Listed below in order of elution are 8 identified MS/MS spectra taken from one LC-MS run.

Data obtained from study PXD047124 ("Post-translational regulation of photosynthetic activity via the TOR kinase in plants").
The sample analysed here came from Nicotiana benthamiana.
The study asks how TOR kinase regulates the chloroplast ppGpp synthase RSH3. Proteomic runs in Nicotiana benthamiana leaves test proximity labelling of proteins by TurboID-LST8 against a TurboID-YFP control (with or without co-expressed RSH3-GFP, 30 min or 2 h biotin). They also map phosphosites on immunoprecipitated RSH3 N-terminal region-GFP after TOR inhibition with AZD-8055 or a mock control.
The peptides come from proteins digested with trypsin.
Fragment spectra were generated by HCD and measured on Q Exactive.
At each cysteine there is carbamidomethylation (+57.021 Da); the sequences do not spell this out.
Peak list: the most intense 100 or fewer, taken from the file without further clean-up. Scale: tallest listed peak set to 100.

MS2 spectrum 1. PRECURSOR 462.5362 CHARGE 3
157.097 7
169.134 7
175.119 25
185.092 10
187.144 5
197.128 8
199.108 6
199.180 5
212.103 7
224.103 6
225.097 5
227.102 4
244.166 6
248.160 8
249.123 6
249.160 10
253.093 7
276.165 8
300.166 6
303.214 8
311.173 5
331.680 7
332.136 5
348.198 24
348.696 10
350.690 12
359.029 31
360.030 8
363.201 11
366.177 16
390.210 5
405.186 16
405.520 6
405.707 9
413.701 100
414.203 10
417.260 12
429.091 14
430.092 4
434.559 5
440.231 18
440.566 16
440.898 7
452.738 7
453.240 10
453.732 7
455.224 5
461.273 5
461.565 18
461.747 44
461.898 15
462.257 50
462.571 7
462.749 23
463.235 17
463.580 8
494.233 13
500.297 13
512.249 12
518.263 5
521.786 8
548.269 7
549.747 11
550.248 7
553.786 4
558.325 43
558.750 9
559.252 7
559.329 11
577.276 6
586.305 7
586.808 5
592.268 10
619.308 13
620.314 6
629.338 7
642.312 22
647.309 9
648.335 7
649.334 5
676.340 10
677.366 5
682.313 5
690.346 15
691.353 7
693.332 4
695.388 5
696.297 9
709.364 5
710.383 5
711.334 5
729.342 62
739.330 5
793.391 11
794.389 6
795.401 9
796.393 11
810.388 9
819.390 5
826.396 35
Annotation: y1 = 175.12, y11 3+ = 405.19, y9 2+ = 494.23, y6 2+ = 350.69, y3 = 363.20, y10-H2O 2+ = 549.75, y10 2+ = 558.75, y2 = 276.17, y10 2+ iso1 = 559.25, y10-H2O 2+ iso1 = 550.25, y11 3+ iso1 = 405.52, y5 2+ = 300.17
Proposed peptide: DGPEGDDTHVSTR
Match confidence: probable, 90%
Bonds covered: 8 of 12
Order taken from the database: D1-G2, G5-D7, H9-V10
Probable second peptide in the scan: LDHPNVTK (2+, m/z 462.25): y2 = 248.16, b3 = 366.18, y4 = 461.27, y5 = 558.33, b5 = 577.28, b6 = 676.34, y6 = 695.39

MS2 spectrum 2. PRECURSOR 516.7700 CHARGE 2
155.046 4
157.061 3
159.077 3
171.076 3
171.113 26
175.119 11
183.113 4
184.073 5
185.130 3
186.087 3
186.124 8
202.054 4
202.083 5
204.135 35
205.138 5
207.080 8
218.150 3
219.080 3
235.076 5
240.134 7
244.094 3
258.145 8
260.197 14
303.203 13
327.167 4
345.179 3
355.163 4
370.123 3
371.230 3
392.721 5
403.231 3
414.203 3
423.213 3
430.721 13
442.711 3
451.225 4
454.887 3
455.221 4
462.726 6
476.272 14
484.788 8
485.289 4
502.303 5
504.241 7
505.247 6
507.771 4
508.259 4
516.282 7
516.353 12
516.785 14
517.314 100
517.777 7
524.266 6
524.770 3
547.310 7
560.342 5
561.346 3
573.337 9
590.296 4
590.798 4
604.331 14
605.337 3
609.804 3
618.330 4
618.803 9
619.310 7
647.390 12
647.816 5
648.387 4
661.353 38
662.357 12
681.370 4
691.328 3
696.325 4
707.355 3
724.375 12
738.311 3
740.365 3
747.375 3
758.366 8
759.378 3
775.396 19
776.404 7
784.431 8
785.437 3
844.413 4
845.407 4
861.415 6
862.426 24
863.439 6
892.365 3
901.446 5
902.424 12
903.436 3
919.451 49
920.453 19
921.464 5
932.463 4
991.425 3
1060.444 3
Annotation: y10 = 919.45, y7 = 661.35, b2 = 171.11, y9 = 862.43, y10 iso1 = 920.45, y8 = 775.40, y2 = 260.20, y6 = 604.33, y4 = 476.27, y10-NH3 = 902.42, y7 iso1 = 662.36, b3 = 258.15, y8-NH3 = 758.37, y5 = 547.31, y8 iso1 = 776.40, b3-H2O = 240.13, y10-H2O = 901.45, int SN-H2O = 184.07, int SN = 202.08, y9-NH3 = 845.41, prec-NH3 2+ = 508.26, y9-H2O = 844.41, b4-NH3 = 355.16, y10-H2O 2+ = 451.23, y3-H2O = 371.23, y6 iso1 = 605.34, int GGA = 186.09, int AS = 159.08
Proposed peptide: LGSNGGASEIK
Match confidence: confident, 99%
Bonds covered: 8 of 10
Order taken from the database: S8-E9, I10-K11

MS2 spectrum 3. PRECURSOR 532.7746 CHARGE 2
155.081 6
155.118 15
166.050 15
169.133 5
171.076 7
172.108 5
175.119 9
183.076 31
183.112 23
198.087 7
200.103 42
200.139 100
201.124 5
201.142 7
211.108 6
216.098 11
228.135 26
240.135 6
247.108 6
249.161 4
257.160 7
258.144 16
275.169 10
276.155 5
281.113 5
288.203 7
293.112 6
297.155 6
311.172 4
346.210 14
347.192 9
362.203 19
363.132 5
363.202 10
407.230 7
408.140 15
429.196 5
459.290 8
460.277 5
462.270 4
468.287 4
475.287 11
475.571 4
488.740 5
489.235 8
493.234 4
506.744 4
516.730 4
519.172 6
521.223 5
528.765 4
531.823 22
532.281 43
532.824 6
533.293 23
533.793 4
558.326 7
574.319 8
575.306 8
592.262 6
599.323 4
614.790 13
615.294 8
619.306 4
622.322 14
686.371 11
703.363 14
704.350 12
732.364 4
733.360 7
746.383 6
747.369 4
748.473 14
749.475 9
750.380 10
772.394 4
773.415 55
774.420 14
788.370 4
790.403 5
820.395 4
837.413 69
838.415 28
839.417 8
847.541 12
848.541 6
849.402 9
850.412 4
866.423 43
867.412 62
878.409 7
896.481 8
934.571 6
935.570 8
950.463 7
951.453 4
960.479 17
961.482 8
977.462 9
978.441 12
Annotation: a2 = 200.14, y7 = 837.41, y7-CH4SO = 773.42, y7 iso1 = 838.42, b2 = 228.14, y3 = 362.20, y2-NH3 = 258.14, y5 = 622.32, y7-CH4SO iso1 = 774.42, y4 = 475.29, y2 = 275.17, y6 = 750.38, y7 iso2 = 839.42, y2-H2O = 257.16, a2 iso1 = 201.14, y6-NH3 = 733.36, y5-CH4SO = 558.33, b2-NH3 = 211.11, b3-H2O = 297.16, int SQM[Oxidation] = 363.13, y6-H2O = 732.36
Proposed peptide: NLSQM[Oxidation]LSQK
Match confidence: confident, 99%
Bonds covered: 6 of 8
Order taken from the database: N1-L2, Q8-K9
Probable second peptide in the scan: AQYEDIAQK (2+, m/z 533.26): b2 = 200.10, y3 = 346.21, y4 = 459.29, y5 = 574.32, y6 = 703.36, y7 = 866.42

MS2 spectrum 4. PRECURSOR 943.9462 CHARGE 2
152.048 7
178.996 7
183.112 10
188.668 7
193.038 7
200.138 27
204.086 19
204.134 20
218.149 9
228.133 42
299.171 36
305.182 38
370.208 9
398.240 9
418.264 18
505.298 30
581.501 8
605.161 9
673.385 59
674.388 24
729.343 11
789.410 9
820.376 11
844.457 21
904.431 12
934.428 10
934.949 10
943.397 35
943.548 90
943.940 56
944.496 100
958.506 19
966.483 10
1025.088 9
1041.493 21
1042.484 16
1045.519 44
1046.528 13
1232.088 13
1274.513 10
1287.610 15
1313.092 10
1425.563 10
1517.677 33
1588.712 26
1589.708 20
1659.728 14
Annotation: y7 = 673.39, prec 2+ = 943.94, y11 = 1045.52, b2 = 228.13, y3 = 305.18, b3 = 299.17, y15 = 1517.68, y5 = 505.30, a2 = 200.14, y16 = 1588.71, y7 iso1 = 674.39, y9 = 844.46, y16 iso1 = 1589.71, y2 = 204.13, y4 = 418.26, y13 = 1287.61, y11 iso1 = 1046.53, b4 = 370.21
Proposed peptide: NLAADDNQSNGNPASLTGK
Match confidence: confident, 99%
Bonds covered: 11 of 18
Order taken from the database: N1-L2, N7-Q8, S9-N10, G11-N12, P13-A14, G18-K19

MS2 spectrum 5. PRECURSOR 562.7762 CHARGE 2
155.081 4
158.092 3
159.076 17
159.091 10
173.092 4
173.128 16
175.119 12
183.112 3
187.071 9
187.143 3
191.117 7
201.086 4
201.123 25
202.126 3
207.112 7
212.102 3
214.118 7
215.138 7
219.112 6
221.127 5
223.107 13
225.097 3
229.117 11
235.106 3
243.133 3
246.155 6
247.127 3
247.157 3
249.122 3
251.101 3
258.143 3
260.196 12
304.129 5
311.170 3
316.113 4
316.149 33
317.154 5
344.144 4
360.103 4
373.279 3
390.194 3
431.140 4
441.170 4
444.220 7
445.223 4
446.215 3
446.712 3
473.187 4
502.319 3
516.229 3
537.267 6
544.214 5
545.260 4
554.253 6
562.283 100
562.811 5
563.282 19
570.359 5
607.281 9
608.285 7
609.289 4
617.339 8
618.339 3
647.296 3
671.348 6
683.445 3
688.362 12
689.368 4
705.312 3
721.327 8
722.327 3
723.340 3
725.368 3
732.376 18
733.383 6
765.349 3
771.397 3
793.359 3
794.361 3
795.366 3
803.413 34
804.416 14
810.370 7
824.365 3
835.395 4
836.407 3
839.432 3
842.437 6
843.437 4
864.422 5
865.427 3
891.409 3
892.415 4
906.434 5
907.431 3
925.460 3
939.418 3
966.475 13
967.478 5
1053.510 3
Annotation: y6 = 688.36, y1 = 175.12, a2 = 191.12, y2 = 246.16, b2 = 219.11, y8-CH4SO = 842.44, y8 = 906.43, y8-CH4SO iso1 = 843.44, y7 = 835.40, y6 iso1 = 689.37, y9 = 1053.51, y8 iso1 = 907.43, y7-CH4SO = 771.40, y1-NH3 = 158.09
Proposed peptide: AFAM[Oxidation]AELEAR
Match confidence: probable, 90%
Bonds covered: 6 of 9
Order taken from the database: A5-E8

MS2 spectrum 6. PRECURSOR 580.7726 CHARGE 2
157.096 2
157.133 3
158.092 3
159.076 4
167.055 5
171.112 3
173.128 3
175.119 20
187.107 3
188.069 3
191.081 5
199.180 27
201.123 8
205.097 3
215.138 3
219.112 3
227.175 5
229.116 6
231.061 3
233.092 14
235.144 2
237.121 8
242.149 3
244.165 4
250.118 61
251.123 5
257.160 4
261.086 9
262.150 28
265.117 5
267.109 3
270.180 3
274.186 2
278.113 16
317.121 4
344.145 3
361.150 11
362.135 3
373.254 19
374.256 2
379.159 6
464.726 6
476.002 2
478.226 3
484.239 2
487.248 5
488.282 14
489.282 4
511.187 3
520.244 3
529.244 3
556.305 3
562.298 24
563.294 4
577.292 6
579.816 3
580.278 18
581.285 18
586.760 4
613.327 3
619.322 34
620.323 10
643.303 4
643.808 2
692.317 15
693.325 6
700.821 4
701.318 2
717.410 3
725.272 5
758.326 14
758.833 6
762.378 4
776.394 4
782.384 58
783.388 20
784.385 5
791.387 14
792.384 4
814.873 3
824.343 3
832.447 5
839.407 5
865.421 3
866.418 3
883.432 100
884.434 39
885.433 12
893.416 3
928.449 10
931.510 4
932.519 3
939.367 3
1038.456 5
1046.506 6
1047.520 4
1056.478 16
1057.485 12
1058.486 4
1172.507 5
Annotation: y7 = 883.43, a2 = 250.12, y6 = 782.38, y7 iso1 = 884.43, y5 = 619.32, y1 = 175.12, y6 iso1 = 783.39, y3 = 373.25, b2 = 278.11, y4 = 488.28, y7 iso2 = 885.43, b3-H2O = 361.15, y5 iso1 = 620.32, b2-NH3 = 261.09, int YT-CO = 237.12, b3 = 379.16, int YT = 265.12, a2 iso1 = 251.12, y6 iso2 = 784.39, y2-NH3 = 257.16, y4 iso1 = 489.28, y7-H2O = 865.42, b3-NH3 = 362.14, y7-H2O iso1 = 866.42, y1-NH3 = 158.09, int TYMD = 511.19, y3 iso1 = 374.26, y2 = 274.19
Proposed peptide: NYTYMDVVR
Match confidence: confident, 99%
Bonds covered: 7 of 8
Order taken from the database: N1-Y2

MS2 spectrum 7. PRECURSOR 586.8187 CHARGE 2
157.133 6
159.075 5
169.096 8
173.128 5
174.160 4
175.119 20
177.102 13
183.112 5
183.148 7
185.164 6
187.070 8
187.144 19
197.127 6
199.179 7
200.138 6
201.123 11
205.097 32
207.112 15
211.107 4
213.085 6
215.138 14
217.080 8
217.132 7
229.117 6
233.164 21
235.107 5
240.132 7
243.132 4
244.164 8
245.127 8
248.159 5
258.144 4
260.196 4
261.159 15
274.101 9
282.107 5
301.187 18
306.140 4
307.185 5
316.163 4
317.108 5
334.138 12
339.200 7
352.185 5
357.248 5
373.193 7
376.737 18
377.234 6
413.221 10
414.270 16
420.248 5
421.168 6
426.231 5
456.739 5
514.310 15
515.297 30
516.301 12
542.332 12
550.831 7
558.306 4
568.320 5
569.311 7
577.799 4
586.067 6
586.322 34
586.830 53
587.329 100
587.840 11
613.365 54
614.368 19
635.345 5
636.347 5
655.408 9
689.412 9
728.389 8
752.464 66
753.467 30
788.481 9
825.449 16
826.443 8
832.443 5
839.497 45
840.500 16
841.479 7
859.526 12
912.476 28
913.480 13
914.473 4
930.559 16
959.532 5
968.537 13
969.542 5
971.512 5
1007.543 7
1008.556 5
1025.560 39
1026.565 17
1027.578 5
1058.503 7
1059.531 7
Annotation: y5 = 613.37, y8 = 912.48, a2 = 233.16, y1 = 175.12, y5 iso1 = 614.37, y7 = 825.45, b2 = 261.16, y8 iso1 = 913.48, y7 2+ = 413.22, y6 = 728.39, y9 = 1059.53, y5 2+ = 307.19, y8 2+ = 456.74
Proposed peptide: IFSPDPEVIR
Match confidence: confident, 99%
Bonds covered: 6 of 9
Order taken from the database: P6-I9

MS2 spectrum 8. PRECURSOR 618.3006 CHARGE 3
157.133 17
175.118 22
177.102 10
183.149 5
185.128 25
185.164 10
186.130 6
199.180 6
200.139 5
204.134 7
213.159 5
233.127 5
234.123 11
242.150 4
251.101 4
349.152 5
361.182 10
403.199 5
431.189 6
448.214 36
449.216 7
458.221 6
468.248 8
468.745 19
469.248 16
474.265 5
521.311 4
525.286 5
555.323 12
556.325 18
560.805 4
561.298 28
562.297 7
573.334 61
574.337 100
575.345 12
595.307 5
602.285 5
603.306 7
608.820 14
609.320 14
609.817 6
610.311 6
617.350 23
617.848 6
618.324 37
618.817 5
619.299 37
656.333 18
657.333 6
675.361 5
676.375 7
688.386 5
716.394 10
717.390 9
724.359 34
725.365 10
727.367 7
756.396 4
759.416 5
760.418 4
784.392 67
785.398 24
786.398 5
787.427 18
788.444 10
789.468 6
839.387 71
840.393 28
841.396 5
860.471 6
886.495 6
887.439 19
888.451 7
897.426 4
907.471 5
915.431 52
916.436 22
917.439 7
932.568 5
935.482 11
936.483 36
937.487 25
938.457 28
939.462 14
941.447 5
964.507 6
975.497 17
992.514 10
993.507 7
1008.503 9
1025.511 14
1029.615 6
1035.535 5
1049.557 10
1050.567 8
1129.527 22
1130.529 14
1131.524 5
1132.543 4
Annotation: y7 = 839.39, b8 = 784.39, b9 = 915.43, y4 = 448.21, y6 = 724.36, y7 iso1 = 840.39, y8 = 938.46, y5 = 561.30, b8 iso1 = 785.40, b11 = 1129.53, b9 iso1 = 916.44, y1 = 175.12, a9 = 887.44, b6 = 656.33, b11 iso1 = 1130.53, y8 iso1 = 939.46, y3 = 361.18, y6 iso1 = 725.37, y4 iso1 = 449.22, b9 iso2 = 917.44, y5 iso1 = 562.30, b7 = 727.37, b9 2+ = 458.22, b6 iso1 = 657.33, y4-NH3 = 431.19, b8 iso2 = 786.40, y7 iso2 = 841.40, b11 iso2 = 1131.52, b9-H2O = 897.43, a8 = 756.40
Proposed peptide: RPVSTDAGMVDYLSGER
Match confidence: confident, 99%
Bonds covered: 10 of 16
Order taken from the database: R1-D6, G15-E16